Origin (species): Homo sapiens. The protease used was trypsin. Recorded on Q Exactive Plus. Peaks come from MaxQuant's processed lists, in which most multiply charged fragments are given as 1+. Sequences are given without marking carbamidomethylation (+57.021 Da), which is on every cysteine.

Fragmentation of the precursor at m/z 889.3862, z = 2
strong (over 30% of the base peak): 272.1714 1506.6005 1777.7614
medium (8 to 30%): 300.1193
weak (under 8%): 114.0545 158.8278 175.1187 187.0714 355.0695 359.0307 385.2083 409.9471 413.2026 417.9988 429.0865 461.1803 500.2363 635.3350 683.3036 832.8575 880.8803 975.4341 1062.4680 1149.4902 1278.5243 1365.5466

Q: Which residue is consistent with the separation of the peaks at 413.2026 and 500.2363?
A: The step is 87.0337; serine (S) has residue mass 87.0320 and matches it.

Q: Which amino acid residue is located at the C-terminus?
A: That is arginine (R).

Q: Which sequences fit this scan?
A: [Acetyl]-AADISESSGADCKGDPR
P(correct): 0.99

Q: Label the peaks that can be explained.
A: b1 = 114.0545, y1 = 175.1187, AD internal = 187.0714, y2 = 272.1714, b3 = 300.1193, a4 = 385.2083, b4 = 413.2026, DCKG internal = 461.1803, b5 = 500.2363, y16²⁺ = 832.8575, precursor-NH3²⁺ = 880.8803, y9 = 975.4341, y10 = 1062.4680, y11 = 1149.4902, y12 = 1278.5243, y13 = 1365.5466, b15 = 1506.6005, precursor = 1777.7614

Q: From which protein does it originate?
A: Density-regulated protein (DENR, O43583), residues 2 to 18.

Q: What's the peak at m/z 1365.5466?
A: Peak m/z 1365.5466 -> y13: the last 13 residues (SESSGADCKGDPR), charge 1+.